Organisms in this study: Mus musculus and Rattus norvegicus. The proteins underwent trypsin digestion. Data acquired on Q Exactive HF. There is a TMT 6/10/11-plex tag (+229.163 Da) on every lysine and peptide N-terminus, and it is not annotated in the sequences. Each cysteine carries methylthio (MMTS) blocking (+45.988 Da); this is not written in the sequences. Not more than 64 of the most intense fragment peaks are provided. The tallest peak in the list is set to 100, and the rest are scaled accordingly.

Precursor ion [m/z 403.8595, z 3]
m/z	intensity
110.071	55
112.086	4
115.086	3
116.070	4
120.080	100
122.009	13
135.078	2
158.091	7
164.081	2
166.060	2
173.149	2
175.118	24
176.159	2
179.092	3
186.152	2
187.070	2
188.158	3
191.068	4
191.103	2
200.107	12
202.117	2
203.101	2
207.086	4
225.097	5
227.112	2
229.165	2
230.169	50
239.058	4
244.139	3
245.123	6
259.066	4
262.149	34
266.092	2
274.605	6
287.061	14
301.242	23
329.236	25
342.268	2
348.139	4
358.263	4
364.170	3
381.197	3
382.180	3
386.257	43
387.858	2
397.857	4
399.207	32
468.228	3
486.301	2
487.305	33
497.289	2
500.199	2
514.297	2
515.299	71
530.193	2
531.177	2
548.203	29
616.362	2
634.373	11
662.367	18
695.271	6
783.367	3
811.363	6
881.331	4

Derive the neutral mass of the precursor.
That works out to 1208.557 Da: (m/z − 1.00728) × 3.

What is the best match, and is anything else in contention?
VGEFCHSR (near certain)

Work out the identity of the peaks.
110.071,immonium H
112.086,immonium R-NH3
120.080,immonium F
158.091,y1-NH3
175.118,y1
187.070,int. GE
191.103,y3-H2O 2+
200.107,y3 2+
207.086,int. HS-H2O
225.097,int. HS
230.169,intact tag
244.139,y2-H2O
245.123,y2-NH3
259.066,int. CH-CO
262.149,y2
266.092,y4-NH3 2+
274.605,y4 2+
287.061,int. CH
301.242,a1
329.236,b1
348.139,y5 2+
358.263,a2
381.197,y3-H2O
382.180,y3-NH3
386.257,b2
397.857,precursor-H2O 3+
399.207,y3
487.305,a3
497.289,b3-H2O
515.299,b3
530.193,y4-H2O
531.177,y4-NH3
548.203,y4
634.373,a4
662.367,b4
695.271,y5
783.367,a5
811.363,b5
881.331,y7

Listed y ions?
y1, y2, y3, y4, y5 and y7.

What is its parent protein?
Ubiquitin-like modifier-activating enzyme 1 (Uba1, Q02053, Mus musculus), residues 175 to 182; number of other genes with the same peptide: 1.

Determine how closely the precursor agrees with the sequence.
The m/z should be 403.8617 in theory, so the error is -5.5 ppm.